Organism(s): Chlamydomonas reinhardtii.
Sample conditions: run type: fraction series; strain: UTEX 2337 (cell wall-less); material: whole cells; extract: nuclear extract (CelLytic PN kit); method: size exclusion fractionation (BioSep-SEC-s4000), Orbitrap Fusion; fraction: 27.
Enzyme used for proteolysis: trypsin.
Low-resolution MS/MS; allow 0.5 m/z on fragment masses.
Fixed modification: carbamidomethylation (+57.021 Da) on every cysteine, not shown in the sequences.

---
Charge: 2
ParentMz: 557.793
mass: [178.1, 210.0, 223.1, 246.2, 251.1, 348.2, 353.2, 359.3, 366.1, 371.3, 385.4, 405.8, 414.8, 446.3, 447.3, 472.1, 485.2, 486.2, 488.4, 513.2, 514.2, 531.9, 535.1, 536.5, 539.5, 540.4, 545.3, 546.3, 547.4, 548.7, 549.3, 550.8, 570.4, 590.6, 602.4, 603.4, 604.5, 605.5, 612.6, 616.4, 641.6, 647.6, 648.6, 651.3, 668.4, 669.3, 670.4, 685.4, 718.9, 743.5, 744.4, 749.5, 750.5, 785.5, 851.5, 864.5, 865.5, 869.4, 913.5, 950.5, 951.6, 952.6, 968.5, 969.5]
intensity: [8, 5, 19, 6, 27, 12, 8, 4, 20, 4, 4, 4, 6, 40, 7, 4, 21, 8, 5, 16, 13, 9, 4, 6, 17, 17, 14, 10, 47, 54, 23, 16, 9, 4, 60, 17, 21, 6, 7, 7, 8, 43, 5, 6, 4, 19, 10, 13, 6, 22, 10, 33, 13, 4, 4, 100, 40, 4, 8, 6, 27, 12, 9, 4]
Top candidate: YSDFGVSIVK
Assignment confidence: high, 99%
Monoisotopic mass: 1113.5706 Da
Bonds covered: 9 of 9
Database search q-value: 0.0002
Species: Chlamydomonas reinhardtii
Precursor neutral mass: 1113.571 Da
Residues the ladder does not order: none
Annotation: 246.2: y2; 359.3: y3; 446.3: y4; 545.3: y5; 602.4: y6; 749.5: y7; 864.5: y8; 951.6: y9; 251.1: b2; 366.1: b3; 513.2: b4; 669.3: b6; 869.4: b8; 968.5: b9; 348.2: b3-H2O; 651.3: b6-H2O; 851.5: b8-H2O; 950.5: b9-H2O; 223.1: a2; 485.2: a4; 548.7: precursor-H2O²⁺; 447.3: y4 13C; 603.4: y6 13C; 670.4: b6 13C; 750.5: y7 13C; 865.5: y8 13C; 952.6: y9 13C; 969.5: b9 13C